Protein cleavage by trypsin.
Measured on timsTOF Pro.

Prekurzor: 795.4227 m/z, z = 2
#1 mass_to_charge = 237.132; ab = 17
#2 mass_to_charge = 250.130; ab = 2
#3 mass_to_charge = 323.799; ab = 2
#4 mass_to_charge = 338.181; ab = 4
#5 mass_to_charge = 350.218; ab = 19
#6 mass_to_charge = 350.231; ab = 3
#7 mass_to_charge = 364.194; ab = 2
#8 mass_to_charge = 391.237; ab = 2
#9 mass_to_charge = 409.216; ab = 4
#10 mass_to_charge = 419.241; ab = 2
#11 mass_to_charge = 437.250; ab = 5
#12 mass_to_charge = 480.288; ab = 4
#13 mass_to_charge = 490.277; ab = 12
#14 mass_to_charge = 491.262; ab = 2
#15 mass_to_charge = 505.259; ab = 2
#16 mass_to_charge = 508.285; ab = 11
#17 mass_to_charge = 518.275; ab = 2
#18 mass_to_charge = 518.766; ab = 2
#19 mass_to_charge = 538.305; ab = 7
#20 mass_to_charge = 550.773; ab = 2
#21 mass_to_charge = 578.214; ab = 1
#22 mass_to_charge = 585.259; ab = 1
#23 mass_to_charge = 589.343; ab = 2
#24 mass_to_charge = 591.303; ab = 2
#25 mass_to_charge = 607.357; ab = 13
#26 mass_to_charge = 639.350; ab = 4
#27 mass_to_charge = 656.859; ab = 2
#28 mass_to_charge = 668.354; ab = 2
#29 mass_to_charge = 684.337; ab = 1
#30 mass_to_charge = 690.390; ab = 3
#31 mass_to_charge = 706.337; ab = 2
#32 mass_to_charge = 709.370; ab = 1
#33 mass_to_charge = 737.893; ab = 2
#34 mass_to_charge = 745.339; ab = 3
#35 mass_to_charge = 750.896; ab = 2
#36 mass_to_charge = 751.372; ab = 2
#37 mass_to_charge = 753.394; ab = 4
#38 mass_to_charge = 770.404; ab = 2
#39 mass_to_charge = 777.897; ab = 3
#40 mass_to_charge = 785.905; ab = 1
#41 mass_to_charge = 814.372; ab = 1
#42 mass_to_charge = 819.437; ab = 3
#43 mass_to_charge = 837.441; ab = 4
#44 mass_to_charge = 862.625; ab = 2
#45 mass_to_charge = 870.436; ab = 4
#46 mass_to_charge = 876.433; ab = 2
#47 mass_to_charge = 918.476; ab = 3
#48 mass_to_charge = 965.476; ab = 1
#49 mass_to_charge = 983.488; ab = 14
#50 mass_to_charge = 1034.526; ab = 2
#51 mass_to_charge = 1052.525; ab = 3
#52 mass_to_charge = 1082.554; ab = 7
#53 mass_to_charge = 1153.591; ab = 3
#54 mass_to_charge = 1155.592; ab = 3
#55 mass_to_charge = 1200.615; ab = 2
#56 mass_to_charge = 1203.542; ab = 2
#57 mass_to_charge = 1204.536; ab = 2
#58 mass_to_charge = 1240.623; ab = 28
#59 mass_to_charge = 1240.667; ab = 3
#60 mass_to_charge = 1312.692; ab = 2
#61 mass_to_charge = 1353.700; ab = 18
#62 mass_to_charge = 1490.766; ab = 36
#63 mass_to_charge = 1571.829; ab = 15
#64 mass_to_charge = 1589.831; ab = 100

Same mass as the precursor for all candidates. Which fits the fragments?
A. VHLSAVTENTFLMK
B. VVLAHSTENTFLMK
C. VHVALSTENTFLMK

Answer: A
Matched b and y ions stand at 19 for A, 11 for B and 13 for C.

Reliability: confident, 99%
Ion assignments: 1589.831: precursor, 1490.766: y13, 1240.623: y11, 350.218: b3, 1353.700: y12, 237.132: b2, 983.488: y8, 607.357: b6, 490.277: b5-H2O, 508.285: b5, 538.305: y4, 1082.554: y9, 437.250: b4, 837.441: b8, 639.350: y5, 409.216: int(HLSA), 753.394: y6, 338.181: int(HLS), 819.437: b8-H2O, 1052.525: b10, 690.390: b7-H2O, 1153.591: y10, 1034.526: b10-H2O, 668.354: y12-H2O^2, 1312.692: b12, 591.303: b11-H2O^2, 419.241: b4-H2O, 589.343: b6-H2O, 391.237: y3, 656.859: b12^2, 965.476: y8-H2O